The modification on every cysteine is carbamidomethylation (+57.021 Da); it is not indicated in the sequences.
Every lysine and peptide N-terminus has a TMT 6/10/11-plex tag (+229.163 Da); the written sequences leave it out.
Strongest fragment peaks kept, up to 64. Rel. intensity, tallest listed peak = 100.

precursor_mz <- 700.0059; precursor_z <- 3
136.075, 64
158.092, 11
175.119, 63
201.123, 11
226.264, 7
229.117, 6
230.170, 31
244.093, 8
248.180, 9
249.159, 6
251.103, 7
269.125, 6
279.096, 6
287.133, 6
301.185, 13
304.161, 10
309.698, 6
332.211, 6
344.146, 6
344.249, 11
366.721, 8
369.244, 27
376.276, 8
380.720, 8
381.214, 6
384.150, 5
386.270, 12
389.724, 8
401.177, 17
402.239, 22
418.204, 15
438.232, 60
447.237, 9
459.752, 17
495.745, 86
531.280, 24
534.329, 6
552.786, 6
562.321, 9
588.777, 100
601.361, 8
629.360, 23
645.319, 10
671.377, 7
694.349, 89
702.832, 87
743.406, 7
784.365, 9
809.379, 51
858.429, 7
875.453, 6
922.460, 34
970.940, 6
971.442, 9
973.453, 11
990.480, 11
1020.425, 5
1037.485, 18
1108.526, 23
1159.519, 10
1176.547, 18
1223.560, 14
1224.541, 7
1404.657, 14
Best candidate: RPYNDDADIDYINER
Chance of being right: 0.99
Formula: C87[13C]4H137N24[15N]O32 | Calculated mass: 2096.9966 Da | Error: -0.3 ppm | Intensity explained: 79% | Backbone bonds with an ion: 12 of 14 | Source protein: Pre-mRNA-splicing factor SYF2 (SYF2, O95926) | Protein positions: 200-214 | Protein's organism: Homo sapiens | Precursor neutral mass: 2096.996 Da
Explained peaks: Imm-Y 136.075, y1-NH3 158.092, y1 175.119, DI-CO internal 201.123, DI internal 229.117, tag ion 230.170, NE internal 244.093, DY-CO internal 251.103, DY internal 279.096, y2-NH3 287.133, y2 304.161, DID internal 344.146, b4²⁺ 380.720, b1 386.270, y3-NH3 401.177, y3 418.204, b5²⁺ 438.232, b6²⁺ 495.745, b8²⁺ 588.777, b3-NH3 629.360, b9²⁺ 645.319, y5 694.349, b10²⁺ 702.832, b4-NH3 743.406, b11²⁺ 784.365, y6 809.379, b5-NH3 858.429, b5 875.453, y7 922.460, b6-NH3 973.453, b6 990.480, y8 1037.485, y9 1108.526, b8-NH3 1159.519, b8 1176.547, y10 1223.560, b10 1404.657

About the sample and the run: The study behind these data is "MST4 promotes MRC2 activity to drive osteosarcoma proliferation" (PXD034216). Species of origin: Homo sapiens. Recorded for this sample: strain: SaOS-2; material: osteosarcoma cells; tmt mix: MST4 overexpression and empty vector control, three replicates each. The digest was prepared with trypsin. Acquisition: HCD on Orbitrap Fusion.